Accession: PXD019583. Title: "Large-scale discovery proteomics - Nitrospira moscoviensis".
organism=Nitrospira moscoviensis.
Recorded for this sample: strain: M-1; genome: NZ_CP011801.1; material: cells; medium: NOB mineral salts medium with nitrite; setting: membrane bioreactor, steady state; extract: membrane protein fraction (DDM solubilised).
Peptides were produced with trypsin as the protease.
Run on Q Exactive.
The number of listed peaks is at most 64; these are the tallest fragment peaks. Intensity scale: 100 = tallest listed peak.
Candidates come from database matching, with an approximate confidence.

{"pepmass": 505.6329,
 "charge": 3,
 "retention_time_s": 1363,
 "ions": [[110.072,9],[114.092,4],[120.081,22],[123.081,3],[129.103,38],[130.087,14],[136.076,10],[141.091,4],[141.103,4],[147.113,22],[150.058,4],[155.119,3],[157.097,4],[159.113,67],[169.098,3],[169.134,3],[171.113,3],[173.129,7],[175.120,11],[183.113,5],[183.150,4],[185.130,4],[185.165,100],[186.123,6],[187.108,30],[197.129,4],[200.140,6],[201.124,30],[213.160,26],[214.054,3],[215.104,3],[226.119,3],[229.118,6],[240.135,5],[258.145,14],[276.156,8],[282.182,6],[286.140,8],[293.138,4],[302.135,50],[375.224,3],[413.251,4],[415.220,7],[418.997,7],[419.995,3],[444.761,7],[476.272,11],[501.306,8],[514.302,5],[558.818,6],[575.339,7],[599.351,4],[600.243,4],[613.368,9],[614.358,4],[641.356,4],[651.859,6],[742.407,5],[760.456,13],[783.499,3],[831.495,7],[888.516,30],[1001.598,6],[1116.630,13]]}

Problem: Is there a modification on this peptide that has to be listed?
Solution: No, there is none to report.

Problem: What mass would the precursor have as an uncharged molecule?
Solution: (m/z − 1.00728) × 3 = 1513.877 Da.

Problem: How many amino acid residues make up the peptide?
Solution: Peptide length = 15 residues.

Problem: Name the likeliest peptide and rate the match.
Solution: VLSVDLGAGKVTVEK
ID confidence: confident

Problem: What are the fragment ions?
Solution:
147.11 y1
276.16 y2
375.22 y3
476.27 y4
575.34 y5
760.46 y7
831.50 y8
888.52 y9
444.76 y9^2+
1001.60 y10
501.31 y10^2+
1116.63 y11
558.82 y11^2+
213.16 b2
129.10 y1-H2O
130.09 y1-NH3
258.15 y2-H2O
599.35 y12-H2O^2+
282.18 b3-H2O
185.17 a2
159.11 SV-CO internal
169.10 SV-H2O internal
171.11 LG internal
173.13 LS-CO internal
183.11 LS-H2O internal
186.12 GK internal
187.11 SV internal
201.12 LS internal
215.10 VD internal
229.12 DL internal
286.14 DLG internal
302.14 SVD internal
415.22 LSVD internal

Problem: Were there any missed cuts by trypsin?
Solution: 1 (after K10).

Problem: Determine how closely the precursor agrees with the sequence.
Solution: m/z calculated: 505.6311. Resulting error: +3.5 ppm.